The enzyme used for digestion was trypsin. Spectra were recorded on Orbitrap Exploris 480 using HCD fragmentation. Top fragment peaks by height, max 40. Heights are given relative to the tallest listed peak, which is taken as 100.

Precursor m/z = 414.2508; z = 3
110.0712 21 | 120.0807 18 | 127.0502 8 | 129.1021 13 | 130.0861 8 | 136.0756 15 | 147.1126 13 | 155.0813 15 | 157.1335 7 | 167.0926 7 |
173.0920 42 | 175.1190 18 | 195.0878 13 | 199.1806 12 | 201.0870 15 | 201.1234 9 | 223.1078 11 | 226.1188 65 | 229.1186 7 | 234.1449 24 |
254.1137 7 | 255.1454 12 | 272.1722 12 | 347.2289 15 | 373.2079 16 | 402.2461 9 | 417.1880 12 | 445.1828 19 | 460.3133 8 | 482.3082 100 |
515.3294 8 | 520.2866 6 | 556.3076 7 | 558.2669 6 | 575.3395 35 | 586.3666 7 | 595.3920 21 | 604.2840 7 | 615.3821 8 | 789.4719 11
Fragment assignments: 175.12 is y1, 402.25 is y3, 515.33 is y4, 586.37 is y5, 556.31 is b5
Interpretation: KAQVEVALLNR (good, 90%)
Chemical formula: C54H97N17O16
Calculated mass: 1239.7299 Da
Precursor mass error: +0.5 ppm
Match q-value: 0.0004
Order not shown by the fragments: K1-E5, L9-N10